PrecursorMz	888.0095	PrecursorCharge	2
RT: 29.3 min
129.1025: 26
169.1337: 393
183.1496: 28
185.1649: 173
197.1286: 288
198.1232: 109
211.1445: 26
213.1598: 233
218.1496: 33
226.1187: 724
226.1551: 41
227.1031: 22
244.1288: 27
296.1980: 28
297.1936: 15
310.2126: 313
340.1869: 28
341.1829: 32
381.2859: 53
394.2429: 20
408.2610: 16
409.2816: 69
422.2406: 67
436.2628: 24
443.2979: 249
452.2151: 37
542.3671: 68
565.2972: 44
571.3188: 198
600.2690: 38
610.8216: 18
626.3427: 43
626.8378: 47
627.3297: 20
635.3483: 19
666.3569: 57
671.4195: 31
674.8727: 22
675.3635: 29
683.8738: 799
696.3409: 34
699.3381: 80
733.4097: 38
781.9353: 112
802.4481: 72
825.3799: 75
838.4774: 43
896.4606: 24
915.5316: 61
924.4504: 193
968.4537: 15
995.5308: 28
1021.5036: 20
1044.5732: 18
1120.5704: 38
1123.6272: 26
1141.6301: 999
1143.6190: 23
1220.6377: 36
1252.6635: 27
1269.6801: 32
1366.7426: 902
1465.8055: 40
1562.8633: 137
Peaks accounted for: y_1-H2O+ (129.1025), int. PV-CO (169.1337), int. LP-CO (183.1496), a_2+ (185.1649), int. PV (197.1286), int. PQ-CO (198.1232), int. LP (211.1445), b_2+ (213.1598), y_2+ (218.1496), int. PQ (226.1187), int. PK (226.1551), int. PE (227.1031), int. PKA (297.1936), b_3+ (310.2126), int. PEI (340.1869), a_4+ (381.2859), b_4+ (409.2816), int. PVPQ (422.2406), y_4+ (443.2979), int. PQPE (452.2151), y_5+ (542.3671), int. PQPEI (565.2972), y_10++ (571.3188), int. PEIME (600.2690), y_11-H2O++ (626.3427), y_11-NH3++ (626.8378), y_11++ (635.3483), y_12-H2O++ (674.8727), y_12-NH3++ (675.3635), y_12++ (683.8738), int. PQPEIM (696.3409), int. PEIMEV (699.3381), y_13++ (733.4097), y_14++ (781.9353), y_7+ (802.4481), y_15++ (838.4774), y_8+ (915.5316), y_9+ (1044.5732), y_10-H2O+ (1123.6272), y_10+ (1141.6301), y_11-NH3+ (1252.6635), y_11+ (1269.6801), y_12+ (1366.7426), y_13+ (1465.8055), y_14+ (1562.8633)
Potential peptides:
#1 VLPVPQPEIMEVPKAK, 0.99
Modified residues: none; Chemical formula: C82H139N19O22S; Theoretical neutral mass: 1774.0063 Da; Matched intensity: 90%; Bonds covered: 12 of 15; Protein: Beta-casein (CSN2, P05814); Organism: Homo sapiens; Observed mass: 1774.004 Da

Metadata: Derived from Homo sapiens. Sample details: material: breast milk. How were the ions fragmented? By HCD.